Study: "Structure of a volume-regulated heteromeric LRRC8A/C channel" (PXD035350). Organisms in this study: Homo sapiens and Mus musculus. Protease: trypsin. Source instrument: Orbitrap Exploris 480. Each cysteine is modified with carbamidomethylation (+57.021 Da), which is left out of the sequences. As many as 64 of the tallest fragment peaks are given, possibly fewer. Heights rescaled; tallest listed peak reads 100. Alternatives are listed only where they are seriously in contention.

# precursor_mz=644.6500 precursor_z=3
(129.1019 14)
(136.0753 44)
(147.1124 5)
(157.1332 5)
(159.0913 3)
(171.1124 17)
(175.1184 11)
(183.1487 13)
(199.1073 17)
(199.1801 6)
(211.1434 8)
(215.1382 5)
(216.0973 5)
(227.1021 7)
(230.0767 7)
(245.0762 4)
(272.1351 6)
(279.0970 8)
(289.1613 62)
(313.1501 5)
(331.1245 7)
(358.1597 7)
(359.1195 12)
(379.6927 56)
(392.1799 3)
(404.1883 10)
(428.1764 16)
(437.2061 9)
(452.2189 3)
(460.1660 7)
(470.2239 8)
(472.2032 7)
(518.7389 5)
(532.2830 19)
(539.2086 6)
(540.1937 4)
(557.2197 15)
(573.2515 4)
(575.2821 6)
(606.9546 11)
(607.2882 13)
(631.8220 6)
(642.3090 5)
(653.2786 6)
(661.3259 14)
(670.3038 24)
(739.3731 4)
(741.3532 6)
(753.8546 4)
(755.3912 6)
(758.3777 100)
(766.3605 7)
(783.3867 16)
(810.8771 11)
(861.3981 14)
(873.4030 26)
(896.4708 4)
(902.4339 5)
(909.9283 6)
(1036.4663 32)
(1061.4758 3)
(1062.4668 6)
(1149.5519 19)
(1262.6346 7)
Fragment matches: 175.1184 -> y1 +R, 289.1613 -> y2 +N, 404.1883 -> y3 +D, 532.2830 -> y4 +K, 661.3259 -> y5 +E, 758.3777 -> y6 +P, 379.6927 -> y6++, 873.4030 -> y7 +D, 437.2061 -> y7++, 1036.4663 -> y8 +Y, 518.7389 -> y8++, 1149.5519 -> y9 +L, 575.2821 -> y9++, 1262.6346 -> y10 +L, 631.8220 -> y10++, 753.8546 -> y12++ +DE, 810.8771 -> y13++ +N, 861.3981 -> y14++ +T, 909.9283 -> y15++ +P, 606.9546 -> y15+++, 211.1434 -> b2 +IP, 670.3038 -> b6, 783.3867 -> b7 +L, 896.4708 -> b8 +L, 272.1351 -> y2-NH3, 741.3532 -> y6-NH3, 653.2786 -> b6-NH3, 766.3605 -> b7-NH3, 183.1487 -> a2, 642.3090 -> a6, 755.3912 -> a7, 171.1124 -> internal PT-CO, 199.1073 -> internal PT, 216.0973 -> internal TN, 227.1021 -> internal PE, 230.0767 -> internal ND, 245.0762 -> internal DE, 279.0970 -> internal YD, 313.1501 -> internal PTN, 331.1245 -> internal TND, 358.1597 -> internal DEL, 359.1195 -> internal NDE, 392.1799 -> internal LYD, 428.1764 -> internal PTND, 460.1660 -> internal TNDE, 470.2239 -> internal DPEK, 472.2032 -> internal NDEL, 557.2197 -> internal PTNDE, 136.0753 -> immonium Y, 607.2882 -> y15+++ iso1
Peptide call: IPTNDELLYDPEKDNR
Confidence: 99%
Lower-ranked matches: none
Mods: none
Chemical formula: C83H130N22O31
Calculated mass: 1930.9272 Da
Intensity explained: 91%
Cleavages seen: 14 of 15
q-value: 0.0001
Precursor neutral mass: 1930.928 Da
Residues the ladder does not order: D5-E6